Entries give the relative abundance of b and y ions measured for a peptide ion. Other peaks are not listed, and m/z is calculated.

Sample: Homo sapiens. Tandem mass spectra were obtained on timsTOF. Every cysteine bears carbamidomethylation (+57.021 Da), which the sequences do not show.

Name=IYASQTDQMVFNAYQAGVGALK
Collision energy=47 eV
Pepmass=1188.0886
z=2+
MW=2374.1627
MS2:
(277.155,31) b2
(331.234,34) y3
(388.255,100) y4
(544.345,45) y6
(563.282,20) b5
(615.382,22) y7
(664.330,18) b6
(743.441,10) y8
(779.357,19) b7
(906.504,43) y9
(977.541,19) y10
(1038.456,22) b9
(1091.584,28) y11
(1137.525,33) b10
(1238.653,26) y12
(1284.593,27) b11
(1337.721,22) y13
(1398.636,24) b12
(1468.762,20) y14

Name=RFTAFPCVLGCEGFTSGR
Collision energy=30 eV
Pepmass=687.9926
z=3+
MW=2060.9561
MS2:
(420.220,24) y4
(476.262,60) b4
(485.706,37) y9^2
(542.248,75) y10^2
(567.289,58) y5
(575.297,100) b10^2
(623.330,55) b5
(624.310,26) y6
(720.324,51) y13^2
(753.353,29) y7
(821.879,53) b14^2
(872.403,34) b15^2
(880.413,34) b7
(913.383,45) y8
(970.405,58) y9
(979.482,25) b8
(1083.489,28) y10
(1092.566,30) b9
(1149.587,17) b10
(1182.557,41) y11
(1342.588,25) y12

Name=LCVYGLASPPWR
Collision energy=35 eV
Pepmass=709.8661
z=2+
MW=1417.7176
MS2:
(274.122,81) b2
(373.190,67) b3
(458.251,47) y3
(536.254,45) b4
(555.304,100) y4
(593.275,51) b5
(642.336,75) y5
(706.359,22) b6
(713.373,57) y6
(777.396,18) b7
(826.457,34) y7
(864.428,22) b8
(883.478,66) y8
(1046.542,45) y9
(1145.610,20) y10
(1244.613,28) b11

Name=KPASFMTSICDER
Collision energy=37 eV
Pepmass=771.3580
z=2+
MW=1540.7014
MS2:
(304.162,100) y2
(384.224,28) b4
(531.293,62) b5
(579.219,55) y4
(662.333,44) b6
(763.381,40) b7
(779.335,47) y6
(850.413,28) b8
(880.383,91) y7
(963.497,18) b9
(1011.423,71) y8
(1123.527,29) b10
(1158.492,25) y9
(1238.554,22) b11
(1245.524,36) y10
(1316.561,21) y11
(1367.597,39) b12
(1413.614,50) y12

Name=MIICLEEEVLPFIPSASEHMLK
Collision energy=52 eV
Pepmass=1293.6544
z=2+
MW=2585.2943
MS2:
(889.416,61) b7
(999.493,100) y9
(1117.527,56) b9
(1230.611,76) b10
(1356.698,97) y12
(1469.782,43) y13

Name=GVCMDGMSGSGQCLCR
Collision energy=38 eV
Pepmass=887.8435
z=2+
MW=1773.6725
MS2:
(317.128,42) b3
(335.150,60) y2
(448.168,60) b4
(448.234,14) y3
(563.195,92) b5
(608.264,18) y4
(620.217,15) b6
(736.323,27) y5
(751.257,63) b7
(793.344,35) y6
(838.289,29) b8
(880.376,49) y7
(895.311,50) b9
(937.398,60) y8
(982.343,17) b10
(1024.430,100) y9
(1039.364,26) b11
(1155.470,28) y10
(1167.423,29) b12
(1212.492,73) y11
(1327.453,31) b13
(1327.519,50) y12
(1440.537,30) b14
(1458.559,12) y13
(1600.568,20) b15

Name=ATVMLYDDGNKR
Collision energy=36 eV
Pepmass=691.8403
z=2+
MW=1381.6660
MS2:
(272.160,16) b3
(303.214,9) y2
(403.201,29) b4
(417.257,8) y3
(474.278,13) y4
(516.285,10) b5
(589.305,21) y5
(679.348,6) b6
(704.332,48) y6
(794.375,11) b7
(867.396,100) y7
(909.402,8) b8
(980.480,47) y8
(1111.520,16) y9
(1208.562,9) b11
(1210.589,8) y10